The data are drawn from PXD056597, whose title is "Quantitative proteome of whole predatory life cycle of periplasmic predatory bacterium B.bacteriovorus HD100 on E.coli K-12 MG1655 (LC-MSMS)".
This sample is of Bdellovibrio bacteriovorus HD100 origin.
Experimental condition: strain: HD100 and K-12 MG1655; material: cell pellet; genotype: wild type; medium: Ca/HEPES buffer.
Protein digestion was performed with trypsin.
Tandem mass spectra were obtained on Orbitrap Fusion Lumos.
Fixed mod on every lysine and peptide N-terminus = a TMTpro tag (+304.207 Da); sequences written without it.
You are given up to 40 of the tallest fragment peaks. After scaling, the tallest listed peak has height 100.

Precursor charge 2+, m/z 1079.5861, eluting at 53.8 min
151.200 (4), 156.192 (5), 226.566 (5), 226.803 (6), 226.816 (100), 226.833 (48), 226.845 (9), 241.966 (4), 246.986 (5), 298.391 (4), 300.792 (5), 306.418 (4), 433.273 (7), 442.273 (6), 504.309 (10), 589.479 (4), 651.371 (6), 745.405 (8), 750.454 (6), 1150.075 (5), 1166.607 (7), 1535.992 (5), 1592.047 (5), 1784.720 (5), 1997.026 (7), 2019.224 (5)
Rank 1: QAFVEGTEPTAASNK
Confidence in the match: 90%
Matched intensity: 15%
Bonds covered: 5 of 14
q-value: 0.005
Protein: Penicillin-binding protein 1A (mrcA, Q6MRC8)
Location: 870-884
Observed mass: 2157.158 Da
Labelled peaks: 433.273 -> b1, 504.309 -> b2, 651.371 -> b3, 745.405 -> y12-H2O(2+), 750.454 -> b4, 1166.607 -> b8